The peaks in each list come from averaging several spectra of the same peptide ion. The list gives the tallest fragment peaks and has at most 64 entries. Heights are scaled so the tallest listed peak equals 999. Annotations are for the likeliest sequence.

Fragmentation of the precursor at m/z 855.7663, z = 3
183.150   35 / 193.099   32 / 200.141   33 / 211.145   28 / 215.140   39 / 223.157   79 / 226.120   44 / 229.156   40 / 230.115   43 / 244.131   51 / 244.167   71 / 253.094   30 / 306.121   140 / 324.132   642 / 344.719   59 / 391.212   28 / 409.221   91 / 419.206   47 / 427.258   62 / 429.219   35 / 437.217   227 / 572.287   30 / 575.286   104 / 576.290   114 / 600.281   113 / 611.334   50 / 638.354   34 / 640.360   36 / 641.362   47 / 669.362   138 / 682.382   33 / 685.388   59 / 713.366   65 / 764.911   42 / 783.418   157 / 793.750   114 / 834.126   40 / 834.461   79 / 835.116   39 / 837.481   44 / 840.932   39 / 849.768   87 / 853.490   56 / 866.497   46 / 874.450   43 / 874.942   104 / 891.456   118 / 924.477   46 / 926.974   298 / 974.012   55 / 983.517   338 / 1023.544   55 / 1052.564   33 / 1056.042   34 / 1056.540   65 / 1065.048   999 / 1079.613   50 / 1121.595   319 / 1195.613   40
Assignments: 253.09: internal DH; 306.12: b_3-H2O; 324.13: b_3; 409.22: a_4; 419.21: b_4-H2O; 437.22: b_4; 572.29: a_5; 600.28: b_5; 669.36: y_11 2+; 682.38: y_5; 713.37: b_6; 783.42: y_13 2+; 793.75: y_20 3+; 840.93: y_14 2+; 849.77: precursor-H2O 3+; 866.50: y_7; 891.46: y_15 2+; 926.97: y_16 2+; 983.52: y_17 2+; 1052.56: y_9; 1056.04: y_18-H2O 2+; 1056.54: y_18-NH3 2+; 1065.05: y_18 2+; 1121.60: y_19 2+
Likeliest peptide: ADHIYLATDLDREGEAIAWHLR, 99%
Modified residues: none | Elemental formula: C114H173N33O35 | Backbone bonds with an ion: 12 of 21 | From protein: DNA topoisomerase 1 (topA, P06612) | Protein's organism: Escherichia coli | Residues whose order the peaks leave open: A1-D2, L10-D11, R12-E13, G14-E15, A16-I17, A18-R22

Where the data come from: The sample was taken from Escherichia coli. Peptides were fragmented with HCD.